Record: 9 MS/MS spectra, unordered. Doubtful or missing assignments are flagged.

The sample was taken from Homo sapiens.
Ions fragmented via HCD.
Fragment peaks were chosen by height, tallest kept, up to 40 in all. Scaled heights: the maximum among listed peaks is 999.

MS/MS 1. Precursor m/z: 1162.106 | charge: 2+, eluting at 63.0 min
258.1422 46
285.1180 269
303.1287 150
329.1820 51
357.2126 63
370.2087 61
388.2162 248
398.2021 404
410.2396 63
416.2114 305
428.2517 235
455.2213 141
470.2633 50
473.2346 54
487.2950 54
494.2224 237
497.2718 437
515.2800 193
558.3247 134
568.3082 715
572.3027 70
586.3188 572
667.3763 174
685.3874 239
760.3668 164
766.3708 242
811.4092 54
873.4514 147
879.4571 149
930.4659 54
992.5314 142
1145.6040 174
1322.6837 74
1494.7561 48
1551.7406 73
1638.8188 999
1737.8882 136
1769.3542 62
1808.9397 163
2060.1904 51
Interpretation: SASGIVAVPFSEWLLGSKPASGY
How sure: 90%
Mods: none; Elemental formula: C108H163N25O32; Share of listed intensity explained: 85%; Organism: Homo sapiens; Measured neutral mass: 2322.197 Da
Identified fragments:
258.1422 46 SGI internal
285.1180 269 b4-H2O
303.1287 150 b4
329.1820 51 ASGI internal
357.2126 63 SGIV internal
370.2087 61 GSKP internal
388.2162 248 a5
398.2021 404 b5-H2O
410.2396 63 ?
416.2114 305 b5
428.2517 235 ?
455.2213 141 ?
470.2633 50 ?
473.2346 54 ?
487.2950 54 ?
494.2224 237 y5
497.2718 437 b6-H2O
515.2800 193 b6
558.3247 134 a7
568.3082 715 b7-H2O
572.3027 70 ?
586.3188 572 b7
667.3763 174 b8-H2O
685.3874 239 b8
760.3668 164 PFSEWL internal
766.3708 242 y8
811.4092 54 y15-NH3 2+
873.4514 147 ?
879.4571 149 y9
930.4659 54 ?
992.5314 142 y10
1145.6040 174 b12
1322.6837 74 ?
1494.7561 48 ?
1551.7406 73 ?
1638.8188 999 y15
1737.8882 136 y16
1769.3542 62 ?
1808.9397 163 y17
2060.1904 51 ?

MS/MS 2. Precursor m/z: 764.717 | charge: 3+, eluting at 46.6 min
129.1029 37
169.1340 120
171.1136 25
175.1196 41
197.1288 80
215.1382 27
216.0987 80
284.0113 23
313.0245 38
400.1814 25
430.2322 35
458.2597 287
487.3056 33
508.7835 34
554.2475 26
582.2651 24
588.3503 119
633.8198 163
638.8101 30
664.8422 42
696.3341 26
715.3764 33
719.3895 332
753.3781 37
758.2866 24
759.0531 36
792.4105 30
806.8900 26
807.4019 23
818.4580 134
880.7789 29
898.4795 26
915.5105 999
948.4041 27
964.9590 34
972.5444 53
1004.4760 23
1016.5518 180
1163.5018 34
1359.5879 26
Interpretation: TNKENMETGTGLTPVMTQALR
How sure: 99%
Mods: none; Elemental formula: C94H162N28O34S2; Share of listed intensity explained: 75%; Organism: Homo sapiens; Measured neutral mass: 2291.129 Da
Identified fragments:
129.1029 37 ?
169.1340 120 PV-CO internal
171.1136 25 GL internal
175.1196 41 y1
197.1288 80 PV internal
215.1382 27 LT internal
216.0987 80 b2
284.0113 23 ?
313.0245 38 ?
400.1814 25 ?
430.2322 35 ?
458.2597 287 y8 2+
487.3056 33 y4
508.7835 34 y9 2+
554.2475 26 ?
582.2651 24 ?
588.3503 119 y5
633.8198 163 ?
638.8101 30 ?
664.8422 42 ?
696.3341 26 ?
715.3764 33 ?
719.3895 332 y6
753.3781 37 ?
758.2866 24 ?
759.0531 36 ?
792.4105 30 ?
806.8900 26 ?
807.4019 23 ?
818.4580 134 y7
880.7789 29 ?
898.4795 26 y8-NH3
915.5105 999 y8
948.4041 27 b8
964.9590 34 ?
972.5444 53 ?
1004.4760 23 ?
1016.5518 180 y9
1163.5018 34 b11
1359.5879 26 ?

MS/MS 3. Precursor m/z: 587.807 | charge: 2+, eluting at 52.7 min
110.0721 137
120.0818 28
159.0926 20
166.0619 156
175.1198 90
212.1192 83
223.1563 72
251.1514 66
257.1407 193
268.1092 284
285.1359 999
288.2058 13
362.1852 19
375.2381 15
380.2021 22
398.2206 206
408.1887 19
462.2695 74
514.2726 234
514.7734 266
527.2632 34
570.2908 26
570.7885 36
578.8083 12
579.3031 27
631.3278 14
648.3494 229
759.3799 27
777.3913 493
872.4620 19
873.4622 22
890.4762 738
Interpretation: FHIEWSSIR
How sure: 99%
Mods: none; Elemental formula: C55H79N15O14; Share of listed intensity explained: 85%; Organism: Homo sapiens; Measured neutral mass: 1173.599 Da
Identified fragments:
110.0721 137 imm(H)
120.0818 28 imm(F)
159.0926 20 imm(W)
166.0619 156 ?
175.1198 90 y1
212.1192 83 ?
223.1563 72 HI-CO internal
251.1514 66 HI internal
257.1407 193 a2
268.1092 284 ?
285.1359 999 b2
288.2058 13 y2
362.1852 19 ?
375.2381 15 y3
380.2021 22 ?
398.2206 206 b3
408.1887 19 ?
462.2695 74 y4
514.2726 234 y8 2+
514.7734 266 y8 2+ iso1
527.2632 34 b4
570.2908 26 ?
570.7885 36 ?
578.8083 12 ?
579.3031 27 ?
631.3278 14 y5-NH3
648.3494 229 y5
759.3799 27 y6-H2O
777.3913 493 y6
872.4620 19 y7-H2O
873.4622 22 ?
890.4762 738 y7

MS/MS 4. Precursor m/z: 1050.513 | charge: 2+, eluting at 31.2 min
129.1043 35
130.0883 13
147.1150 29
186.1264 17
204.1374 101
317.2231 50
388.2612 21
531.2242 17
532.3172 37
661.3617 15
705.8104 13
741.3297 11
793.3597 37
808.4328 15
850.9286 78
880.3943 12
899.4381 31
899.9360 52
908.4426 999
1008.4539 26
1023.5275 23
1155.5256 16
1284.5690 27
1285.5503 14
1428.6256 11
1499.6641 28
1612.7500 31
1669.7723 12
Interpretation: [+43.0058]-LKDSGRDYVSQFEGSALGK
How sure: 99%
Mods: carbamylation on the N-terminus; Elemental formula: C90H142N26O32; Share of listed intensity explained: 86%; Organism: Homo sapiens; Measured neutral mass: 2099.011 Da
Identified fragments:
129.1043 35 a1
130.0883 13 y1-NH3
147.1150 29 y1
186.1264 17 y2-H2O
204.1374 101 y2
317.2231 50 y3
388.2612 21 y4
531.2242 17 ?
532.3172 37 y6
661.3617 15 y7
705.8104 13 ?
741.3297 11 ?
793.3597 37 ?
808.4328 15 y8
850.9286 78 y16 2+
880.3943 12 ?
899.4381 31 y17-H2O 2+
899.9360 52 y17-NH3 2+
908.4426 999 y17 2+
1008.4539 26 ?
1023.5275 23 y10
1155.5256 16 ?
1284.5690 27 ?
1285.5503 14 ?
1428.6256 11 ?
1499.6641 28 ?
1612.7500 31 ?
1669.7723 12 ?

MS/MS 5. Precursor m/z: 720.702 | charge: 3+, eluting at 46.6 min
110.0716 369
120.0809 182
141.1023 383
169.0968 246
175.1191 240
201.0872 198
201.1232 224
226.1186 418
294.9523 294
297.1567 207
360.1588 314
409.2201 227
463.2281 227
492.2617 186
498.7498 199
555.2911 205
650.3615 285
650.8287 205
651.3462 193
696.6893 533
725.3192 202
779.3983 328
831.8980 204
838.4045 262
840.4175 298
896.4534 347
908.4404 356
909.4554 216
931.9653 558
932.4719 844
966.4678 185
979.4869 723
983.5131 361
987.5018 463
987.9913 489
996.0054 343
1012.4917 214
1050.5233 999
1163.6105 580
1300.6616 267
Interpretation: APQALQSYHLAAEEQLSFR as its M+1 isotope
How sure: 90%
Mods: none; Elemental formula: C96H147N27O30; Share of listed intensity explained: 73%; Organism: Homo sapiens; Measured neutral mass: 2159.084 Da (M+1 peak)
Identified fragments:
110.0716 369 imm(H)
120.0809 182 imm(F)
141.1023 383 a2
169.0968 246 b2
175.1191 240 y1
201.0872 198 AE internal
201.1232 224 LS internal
226.1186 418 PQ internal
294.9523 294 ?
297.1567 207 b3
360.1588 314 ?
409.2201 227 y3
463.2281 227 ?
492.2617 186 ?
498.7498 199 b9 2+
555.2911 205 b10 2+
650.3615 285 y5
650.8287 205 y11 2+
651.3462 193 ?
696.6893 533 y18 3+
725.3192 202 ?
779.3983 328 y6
831.8980 204 ?
838.4045 262 ?
840.4175 298 ?
896.4534 347 y15 2+
908.4404 356 y7
909.4554 216 ?
931.9653 558 y16 2+
932.4719 844 y16 2+ iso1
966.4678 185 ?
979.4869 723 y8
983.5131 361 ?
987.5018 463 y17-NH3 2+
987.9913 489 ?
996.0054 343 y17 2+
1012.4917 214 ?
1050.5233 999 y9
1163.6105 580 y10
1300.6616 267 y11

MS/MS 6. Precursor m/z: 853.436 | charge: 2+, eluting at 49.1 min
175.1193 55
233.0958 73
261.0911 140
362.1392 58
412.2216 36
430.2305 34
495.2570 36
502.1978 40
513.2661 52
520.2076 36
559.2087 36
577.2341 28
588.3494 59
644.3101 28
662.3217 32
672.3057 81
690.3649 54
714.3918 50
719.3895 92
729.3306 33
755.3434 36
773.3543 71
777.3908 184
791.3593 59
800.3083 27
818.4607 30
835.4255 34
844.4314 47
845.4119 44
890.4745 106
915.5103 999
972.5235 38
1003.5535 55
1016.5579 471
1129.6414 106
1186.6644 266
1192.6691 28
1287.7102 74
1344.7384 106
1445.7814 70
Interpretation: METGTGLTPVMTQALR
How sure: 99%
Mods: none; Elemental formula: C71H124N20O24S2; Share of listed intensity explained: 77%; Organism: Homo sapiens; Measured neutral mass: 1704.857 Da
Identified fragments:
175.1193 55 y1
233.0958 73 a2
261.0911 140 b2
362.1392 58 b3
412.2216 36 ?
430.2305 34 ?
495.2570 36 ?
502.1978 40 b5-H2O
513.2661 52 ?
520.2076 36 b5
559.2087 36 ?
577.2341 28 b6
588.3494 59 y5
644.3101 28 ?
662.3217 32 ?
672.3057 81 b7-H2O
690.3649 54 ?
714.3918 50 y14-H2O 2+
719.3895 92 y6
729.3306 33 ?
755.3434 36 ?
773.3543 71 b8-H2O
777.3908 184 ?
791.3593 59 b8
800.3083 27 ?
818.4607 30 y7
835.4255 34 ?
844.4314 47 prec-H2O 2+
845.4119 44 ?
890.4745 106 ?
915.5103 999 y8
972.5235 38 ?
1003.5535 55 ?
1016.5579 471 y9
1129.6414 106 y10
1186.6644 266 y11
1192.6691 28 ?
1287.7102 74 y12
1344.7384 106 y13
1445.7814 70 y14

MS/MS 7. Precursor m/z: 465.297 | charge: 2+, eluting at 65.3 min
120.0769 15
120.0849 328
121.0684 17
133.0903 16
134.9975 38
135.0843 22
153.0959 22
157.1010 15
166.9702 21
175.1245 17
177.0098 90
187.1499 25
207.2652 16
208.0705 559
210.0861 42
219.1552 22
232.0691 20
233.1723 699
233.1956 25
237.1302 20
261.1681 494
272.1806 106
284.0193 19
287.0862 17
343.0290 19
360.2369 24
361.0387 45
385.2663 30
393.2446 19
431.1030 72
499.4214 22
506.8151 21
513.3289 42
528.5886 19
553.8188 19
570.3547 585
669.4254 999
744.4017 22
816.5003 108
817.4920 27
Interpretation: IFVPIKGR
How sure: 50%
Competing matches: IFVGKIPR, probability 10%; none of these, probability 40%
Measured neutral mass: 928.579 Da
Identified fragments, taking the likeliest candidate:
120.0769 15 ?
120.0849 328 ?
121.0684 17 ?
133.0903 16 ?
134.9975 38 ?
135.0843 22 ?
153.0959 22 ?
157.1010 15 ?
166.9702 21 ?
175.1245 17 ?
177.0098 90 ?
187.1499 25 ?
207.2652 16 ?
208.0705 559 ?
210.0861 42 ?
219.1552 22 ?
232.0691 20 ?
233.1723 699 ?
233.1956 25 ?
237.1302 20 ?
261.1681 494 ?
272.1806 106 ?
284.0193 19 ?
287.0862 17 ?
343.0290 19 ?
360.2369 24 y3
361.0387 45 ?
385.2663 30 ?
393.2446 19 ?
431.1030 72 ?
499.4214 22 ?
506.8151 21 ?
513.3289 42 ?
528.5886 19 ?
553.8188 19 ?
570.3547 585 b5
669.4254 999 ?
744.4017 22 ?
816.5003 108 y7
817.4920 27 ?

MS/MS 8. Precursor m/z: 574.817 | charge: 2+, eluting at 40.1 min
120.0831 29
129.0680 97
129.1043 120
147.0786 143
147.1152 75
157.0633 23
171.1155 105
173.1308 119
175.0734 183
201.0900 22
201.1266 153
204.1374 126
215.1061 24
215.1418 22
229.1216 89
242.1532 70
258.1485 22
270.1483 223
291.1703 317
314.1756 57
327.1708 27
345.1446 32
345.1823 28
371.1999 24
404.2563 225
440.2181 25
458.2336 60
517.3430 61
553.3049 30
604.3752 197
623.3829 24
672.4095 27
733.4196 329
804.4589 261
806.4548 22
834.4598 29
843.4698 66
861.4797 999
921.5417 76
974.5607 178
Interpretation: SSLGAESILSGK
How sure: 99%
Mods: none; Elemental formula: C48H85N13O19; Share of listed intensity explained: 89%; Organism: Homo sapiens; Measured neutral mass: 1147.619 Da
Identified fragments:
120.0831 29 ?
129.0680 97 GA internal
129.1043 120 y1-H2O
147.0786 143 a2
147.1152 75 y1
157.0633 23 b2-H2O
171.1155 105 LG internal
173.1308 119 SL-CO internal
175.0734 183 b2
201.0900 22 AE internal
201.1266 153 SL internal
204.1374 126 y2
215.1061 24 ?
215.1418 22 ?
229.1216 89 ?
242.1532 70 LGA internal
258.1485 22 SLG internal
270.1483 223 b3-H2O
291.1703 317 y3
314.1756 57 ?
327.1708 27 b4-H2O
345.1446 32 GAES internal
345.1823 28 b4
371.1999 24 LGAE internal
404.2563 225 y4
440.2181 25 ?
458.2336 60 ?
517.3430 61 y5
553.3049 30 ?
604.3752 197 y6
623.3829 24 ?
672.4095 27 ?
733.4196 329 y7
804.4589 261 y8
806.4548 22 ?
834.4598 29 ?
843.4698 66 y9-H2O
861.4797 999 y9
921.5417 76 ?
974.5607 178 y10

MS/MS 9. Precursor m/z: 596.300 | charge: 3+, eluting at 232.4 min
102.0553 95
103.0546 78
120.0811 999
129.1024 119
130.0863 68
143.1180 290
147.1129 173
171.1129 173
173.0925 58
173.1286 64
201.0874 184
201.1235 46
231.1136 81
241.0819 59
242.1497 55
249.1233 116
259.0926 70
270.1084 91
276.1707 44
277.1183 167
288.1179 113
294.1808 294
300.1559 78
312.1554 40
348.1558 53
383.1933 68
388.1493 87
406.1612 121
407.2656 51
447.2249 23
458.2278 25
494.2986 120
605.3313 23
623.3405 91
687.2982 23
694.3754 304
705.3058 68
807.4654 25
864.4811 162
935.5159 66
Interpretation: VAEFEEFAGLAESIFK
How sure: 99%
Mods: none; Elemental formula: C84H123N17O26; Share of listed intensity explained: 94%; Organism: Homo sapiens; Measured neutral mass: 1785.878 Da
Identified fragments:
102.0553 95 imm(E)
103.0546 78 ?
120.0811 999 imm(F)
129.1024 119 y1-H2O
130.0863 68 y1-NH3
143.1180 290 a2
147.1129 173 y1
171.1129 173 b2
173.0925 58 AE-CO internal
173.1286 64 SI-CO internal
201.0874 184 AE internal
201.1235 46 SI internal
231.1136 81 ?
241.0819 59 EE-H2O internal
242.1497 55 AGL internal
249.1233 116 EF-CO internal
259.0926 70 EE internal
270.1084 91 AES-H2O internal
276.1707 44 y2-H2O
277.1183 167 EF internal
288.1179 113 AES internal
294.1808 294 y2
300.1559 78 b3
312.1554 40 ?
348.1558 53 AEF internal
383.1933 68 ?
388.1493 87 EFE-H2O internal
406.1612 121 EFE internal
407.2656 51 y3
447.2249 23 b4
458.2278 25 ?
494.2986 120 y4
605.3313 23 y5-H2O
623.3405 91 y5
687.2982 23 b6-H2O
694.3754 304 y6
705.3058 68 b6
807.4654 25 y7
864.4811 162 y8
935.5159 66 y9